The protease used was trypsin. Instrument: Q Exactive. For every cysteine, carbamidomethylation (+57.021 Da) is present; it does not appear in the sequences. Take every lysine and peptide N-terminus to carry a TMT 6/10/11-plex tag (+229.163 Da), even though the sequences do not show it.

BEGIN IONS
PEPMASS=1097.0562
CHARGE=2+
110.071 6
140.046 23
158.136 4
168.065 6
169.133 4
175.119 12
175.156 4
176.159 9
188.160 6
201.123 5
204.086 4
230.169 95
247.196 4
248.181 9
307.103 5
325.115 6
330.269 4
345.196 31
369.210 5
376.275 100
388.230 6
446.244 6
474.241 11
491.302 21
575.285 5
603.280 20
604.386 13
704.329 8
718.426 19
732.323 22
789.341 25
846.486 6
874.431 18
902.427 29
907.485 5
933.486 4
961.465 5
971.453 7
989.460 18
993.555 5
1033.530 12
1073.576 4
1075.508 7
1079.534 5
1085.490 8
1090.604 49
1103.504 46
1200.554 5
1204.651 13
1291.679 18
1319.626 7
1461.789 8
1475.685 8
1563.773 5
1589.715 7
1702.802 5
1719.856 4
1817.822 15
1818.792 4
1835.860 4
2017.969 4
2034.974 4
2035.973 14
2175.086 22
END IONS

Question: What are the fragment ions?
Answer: {"y1 +K": 376.28, "y2 +D": 491.30, "y3 +L": 604.39, "y4 +N": 718.43, "y5 +Q": 846.49, "y6 +F": 993.56, "y7 +P": 1090.60, "y8 +N": 1204.65, "y9 +S": 1291.68, "y11 +GL": 1461.79, "y13 +EE": 1719.86, "b1 +D": 345.20, "b2 +E": 474.24, "b3 +E": 603.28, "b4 +E": 732.32, "b5 +G": 789.34, "b6 +L": 902.43, "b7 +S": 989.46, "b8 +N": 1103.50, "b9 +P": 1200.55, "b11 +FQ": 1475.69, "b12 +N": 1589.72, "b13 +L": 1702.80, "b14 +D": 1817.82, "y7-NH3": 1073.58, "b7-H2O": 971.45, "b8-H2O": 1085.49, "a2": 446.24, "a3": 575.29, "a4": 704.33, "a6": 874.43, "a7": 961.47, "a8": 1075.51, "int(LS)": 201.12, "tag ion": 230.17}

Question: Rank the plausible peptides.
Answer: DEEEGLSNPFQNLDK - confident, 99%

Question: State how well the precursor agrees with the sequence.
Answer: The deviation from the calculated m/z of 1097.0574 is -1.1 ppm.

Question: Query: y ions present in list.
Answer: y1, y2, y3, y4, y5, y6, y7, y8, y9, y11 and y13.

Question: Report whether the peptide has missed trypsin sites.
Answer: Zero missed sites.

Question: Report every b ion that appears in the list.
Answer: b1, b2, b3, b4, b5, b6, b7, b8, b9, b11, b12, b13 and b14.